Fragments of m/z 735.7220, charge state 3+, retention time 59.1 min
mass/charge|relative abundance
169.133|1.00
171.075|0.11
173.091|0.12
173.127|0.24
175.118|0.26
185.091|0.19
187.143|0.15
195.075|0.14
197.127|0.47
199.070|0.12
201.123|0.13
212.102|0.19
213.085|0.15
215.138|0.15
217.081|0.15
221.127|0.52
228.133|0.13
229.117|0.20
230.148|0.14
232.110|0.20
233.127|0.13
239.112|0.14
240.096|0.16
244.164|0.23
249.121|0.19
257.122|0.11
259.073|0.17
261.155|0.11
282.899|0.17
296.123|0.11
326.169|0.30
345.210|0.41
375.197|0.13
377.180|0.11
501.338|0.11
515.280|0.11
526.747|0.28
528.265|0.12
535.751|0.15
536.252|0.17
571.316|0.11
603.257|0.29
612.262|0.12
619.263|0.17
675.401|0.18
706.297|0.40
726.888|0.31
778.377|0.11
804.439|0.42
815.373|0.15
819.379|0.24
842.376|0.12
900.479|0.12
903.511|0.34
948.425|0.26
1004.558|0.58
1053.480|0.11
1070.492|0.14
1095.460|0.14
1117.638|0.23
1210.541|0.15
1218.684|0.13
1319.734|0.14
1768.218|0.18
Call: PVETTASEATTLTVETTKPTK
How sure: 99%
Elemental formula: C94H161N23O37; Mass error: +0.8 ppm; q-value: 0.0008; Protein's organism: Sparus aurata; Residues whose order the peaks leave open: P1-V2, A6-E8, T16-K18, P19-K21
Interpreted peaks:
m/z 345.210: y_3
m/z 675.401: y_6
m/z 804.439: y_7
m/z 903.511: y_8
m/z 1004.558: y_9
m/z 1117.638: y_10
m/z 1218.684: y_11
m/z 1319.734: y_12
m/z 197.127: b_2
m/z 326.169: b_3
m/z 528.265: b_5
m/z 815.373: b_8
m/z 230.148: y_2-H2O
m/z 1070.492: b_11-H2O
m/z 169.133: a_2

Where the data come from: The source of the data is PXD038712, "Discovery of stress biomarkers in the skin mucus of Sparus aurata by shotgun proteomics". Sample from Sparus aurata. Conditions of this sample: material: skin mucus; treatment: hypoxia. Digestion enzyme: trypsin. What were the spectra measured on? Q Exactive.